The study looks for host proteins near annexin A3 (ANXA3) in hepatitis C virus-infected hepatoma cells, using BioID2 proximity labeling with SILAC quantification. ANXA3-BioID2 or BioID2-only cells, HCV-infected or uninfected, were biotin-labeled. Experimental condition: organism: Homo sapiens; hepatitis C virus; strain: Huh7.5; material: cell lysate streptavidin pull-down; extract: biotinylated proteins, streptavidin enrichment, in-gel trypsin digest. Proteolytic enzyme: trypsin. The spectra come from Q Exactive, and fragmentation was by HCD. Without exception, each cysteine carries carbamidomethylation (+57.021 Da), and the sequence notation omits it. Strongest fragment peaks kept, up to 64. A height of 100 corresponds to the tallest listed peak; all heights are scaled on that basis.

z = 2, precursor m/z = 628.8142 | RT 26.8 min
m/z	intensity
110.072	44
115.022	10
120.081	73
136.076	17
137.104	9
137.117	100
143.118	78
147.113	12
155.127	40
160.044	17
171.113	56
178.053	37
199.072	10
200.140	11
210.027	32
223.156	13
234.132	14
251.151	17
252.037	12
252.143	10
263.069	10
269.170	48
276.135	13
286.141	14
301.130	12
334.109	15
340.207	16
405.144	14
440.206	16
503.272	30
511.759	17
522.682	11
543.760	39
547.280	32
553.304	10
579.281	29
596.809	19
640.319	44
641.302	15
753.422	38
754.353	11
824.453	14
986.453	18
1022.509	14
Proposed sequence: VADM[+15.9949]ALHYANK[+8.0142]
Confidence in the match: 99%
Other candidates: none
Chemical formula: C48[13C]6H85N13[15N]2O17S | Bond coverage: 9 of 10 | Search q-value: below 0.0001 | From protein: T-complex protein 1 subunit theta (CCT8, P50990) | Position in protein: 297-307 | Neutral mass: 1255.614 Da
Interpreted peaks: y1 = 155.127, y2 = 269.170, y3 = 340.207, y4 = 503.272, y6 = 753.422, y7 = 824.453, y9^2+ = 543.760, y10^2+ = 579.281, b2 = 171.113, b3 = 286.141, b7 = 754.353, y1-H2O = 137.117, y2-NH3 = 252.143, y9-CH4SO^2+ = 511.759, y10-CH4SO^2+ = 547.280, b6-CH4SO = 553.304, a2 = 143.118, internal-LH-CO = 223.156, internal-LH = 251.151, internal-DM[+15.9949] = 263.069, internal-HY = 301.130, internal-ADM[+15.9949] = 334.109, internal-ADM[+15.9949]A = 405.144, immonium H = 110.072, immonium Y = 136.076